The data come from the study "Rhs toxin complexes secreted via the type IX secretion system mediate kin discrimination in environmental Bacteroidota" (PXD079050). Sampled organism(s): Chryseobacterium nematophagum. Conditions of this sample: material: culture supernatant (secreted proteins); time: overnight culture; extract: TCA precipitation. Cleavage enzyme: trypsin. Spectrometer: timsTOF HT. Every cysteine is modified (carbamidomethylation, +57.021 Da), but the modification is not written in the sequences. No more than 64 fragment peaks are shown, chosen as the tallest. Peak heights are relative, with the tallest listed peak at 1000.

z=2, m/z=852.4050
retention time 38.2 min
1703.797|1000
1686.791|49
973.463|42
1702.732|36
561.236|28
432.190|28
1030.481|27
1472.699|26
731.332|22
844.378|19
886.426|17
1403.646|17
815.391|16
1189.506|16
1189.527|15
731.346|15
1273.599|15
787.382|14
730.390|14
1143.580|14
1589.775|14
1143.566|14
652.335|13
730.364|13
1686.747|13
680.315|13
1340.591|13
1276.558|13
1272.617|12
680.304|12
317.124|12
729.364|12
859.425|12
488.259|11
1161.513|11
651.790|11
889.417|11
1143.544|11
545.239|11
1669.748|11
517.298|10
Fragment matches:
  652.34 y6
  815.39 y7 +Y
  886.43 y8 +A
  973.46 y9 +S
  1143.57 y11 +GL
  1272.62 y12 +E
  1403.65 y13 +M
  432.19 b4
  561.24 b5 +E
  731.35 b7 +GL
  889.42 b9 +SA
  1703.80 precursor
Rank 1: DGKMEGLSAYSEAAFK (90%)
PTMs: none
Chemical formula: C74H114N18O26S
Calculated mass: 1702.7872 Da
Mass error: +4.8 ppm
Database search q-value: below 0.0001
Neutral mass: 1702.795 Da
Residues whose order the peaks leave open: D1-K3, G6-L7, S11-K16